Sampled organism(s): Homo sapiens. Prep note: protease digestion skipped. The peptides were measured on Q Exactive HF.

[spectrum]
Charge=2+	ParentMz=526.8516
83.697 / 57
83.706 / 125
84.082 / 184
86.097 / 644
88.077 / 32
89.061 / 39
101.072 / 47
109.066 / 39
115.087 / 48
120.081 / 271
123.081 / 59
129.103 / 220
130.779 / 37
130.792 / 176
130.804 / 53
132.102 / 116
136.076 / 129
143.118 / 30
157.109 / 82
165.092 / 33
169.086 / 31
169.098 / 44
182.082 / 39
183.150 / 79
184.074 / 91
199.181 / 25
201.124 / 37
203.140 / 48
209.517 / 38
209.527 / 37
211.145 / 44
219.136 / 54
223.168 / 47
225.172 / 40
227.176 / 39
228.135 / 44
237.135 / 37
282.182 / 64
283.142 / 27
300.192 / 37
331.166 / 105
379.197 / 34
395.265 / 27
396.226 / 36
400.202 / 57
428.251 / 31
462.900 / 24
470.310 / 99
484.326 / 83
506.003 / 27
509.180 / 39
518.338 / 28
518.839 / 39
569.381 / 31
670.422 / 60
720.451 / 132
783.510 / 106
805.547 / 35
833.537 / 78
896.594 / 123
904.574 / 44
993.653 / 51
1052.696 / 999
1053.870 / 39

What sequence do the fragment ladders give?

Taking the precursor at m/z 526.8516 with its charge of 2+, we get a neutral mass of 1051.689 Da.

y series, C-terminal residue first, counted from water plus a proton (19.018):
y1 132.102: +113.084 = L/I
y2 203.140: +71.038 = A
y? 569.381: +366.241 = a stretch of undetermined residues
y? 670.422: +101.041 = T
y? 783.510: +113.088 = L/I
y? 896.594: +113.084 = L/I
Difference between MH+ and the last y ion: 156.10 = R

Combined: RLLT[366.241]AL. These steps give only the mass of each gap. Mass does not tell L from I, so L stands for either.

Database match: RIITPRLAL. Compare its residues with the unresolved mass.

366.241 = PRL (calculated 366.238)
Whole peptide: calculated 1051.687 Da, measured 1051.689.

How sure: secure, 99%
Ion assignments:
ion	m/z
y1	132.102
y2	203.140
y5	569.381
y6	670.422
y7	783.510
y8	896.594
b4	484.326
b6-NH3	720.451
b7-NH3	833.537
b8-NH3	904.574
precursor-NH3^2+	518.338
precursor	1052.696
imm L/I	86.097